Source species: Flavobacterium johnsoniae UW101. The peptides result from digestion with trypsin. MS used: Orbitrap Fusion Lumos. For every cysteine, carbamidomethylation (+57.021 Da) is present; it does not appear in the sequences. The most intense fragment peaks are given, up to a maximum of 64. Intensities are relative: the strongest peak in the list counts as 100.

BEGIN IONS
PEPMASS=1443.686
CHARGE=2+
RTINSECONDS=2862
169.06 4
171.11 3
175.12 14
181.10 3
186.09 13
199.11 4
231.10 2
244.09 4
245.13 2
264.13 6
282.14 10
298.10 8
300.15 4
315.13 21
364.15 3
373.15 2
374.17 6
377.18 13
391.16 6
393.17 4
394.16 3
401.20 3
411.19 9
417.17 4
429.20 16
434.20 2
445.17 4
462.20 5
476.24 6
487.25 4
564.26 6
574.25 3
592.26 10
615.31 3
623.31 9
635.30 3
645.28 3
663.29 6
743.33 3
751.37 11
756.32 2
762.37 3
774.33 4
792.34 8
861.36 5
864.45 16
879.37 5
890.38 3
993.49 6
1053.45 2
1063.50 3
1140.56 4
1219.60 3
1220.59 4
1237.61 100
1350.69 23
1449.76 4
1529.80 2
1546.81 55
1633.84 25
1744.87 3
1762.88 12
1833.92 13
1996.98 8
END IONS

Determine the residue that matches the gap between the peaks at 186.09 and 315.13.
Taking the difference yields 129.04, in agreement with glutamate (E), residue mass 129.04.

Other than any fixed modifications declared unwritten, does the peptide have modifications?
No, none.

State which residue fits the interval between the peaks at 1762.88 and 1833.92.
The gap amounts to 71.04; the matching residue is alanine (A) at residue mass 71.04.

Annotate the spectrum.
175.12 is y1 +R; 377.18 is y3 +SD; 476.24 is y4 +V; 623.31 is y5 +F; 751.37 is y6 +Q; 864.45 is y7 +I; 993.49 is y8 +E; 1140.56 is y9 +F; 1237.61 is y10 +P; 1350.69 is y11 +L; 1449.76 is y12 +V; 1546.81 is y13 +P; 1633.84 is y14 +S; 1762.88 is y15 +E; 1833.92 is y16 +A; 1996.98 is y17 +Y; 186.09 is b2 +AN; 315.13 is b3 +E; 462.20 is b4 +F; 890.38 is b8; 1053.45 is b9 +Y; 1219.60 is y10-H2O; 1220.59 is y10-NH3; 1529.80 is y13-NH3; 1744.87 is y15-H2O; 169.06 is b2-NH3; 298.10 is b3-NH3; 445.17 is b4-NH3; 743.33 is b7-H2O; 434.20 is a4; 171.11 is internal-PT-CO; 181.10 is internal-PT-H2O; 199.11 is internal-PT; 231.10 is internal-TE; 244.09 is internal-NE; 245.13 is internal-FP; 282.14 is internal-PTT-H2O; 300.15 is internal-PTT; 364.15 is internal-EYA; 373.15 is internal-NEF-H2O; 374.17 is internal-EFP; 391.16 is internal-NEF; 394.16 is internal-TEY; 429.20 is internal-PTTE; 487.25 is internal-LPFE; 592.26 is internal-PTTEY; 615.31 is internal-PFEIQ; 663.29 is internal-PTTEYA; 762.37 is internal-PFEIQF

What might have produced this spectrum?
  ANEFPTTEYAESPVLPFEIQFVSDR (99%)

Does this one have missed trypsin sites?
None were missed.